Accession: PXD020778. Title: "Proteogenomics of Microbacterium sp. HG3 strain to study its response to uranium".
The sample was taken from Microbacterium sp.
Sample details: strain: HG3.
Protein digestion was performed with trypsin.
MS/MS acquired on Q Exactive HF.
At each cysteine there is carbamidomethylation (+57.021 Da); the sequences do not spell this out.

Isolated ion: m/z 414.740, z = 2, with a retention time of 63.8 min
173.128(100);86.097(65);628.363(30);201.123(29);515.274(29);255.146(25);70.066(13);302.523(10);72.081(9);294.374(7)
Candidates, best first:
- SLLGWPR (confidence 0.90)
Modifications: none
Molecular formula: C39H61N11O9
Calculated mass: 827.4654 Da
Share of listed intensity explained: 92%
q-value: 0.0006
Measured neutral mass: 827.465 Da
Annotated peaks: imm(P) 70.066; imm(L/I) 86.097; a2 173.128; b2 201.123; y2-NH3 255.146; y4 515.274; y5 628.363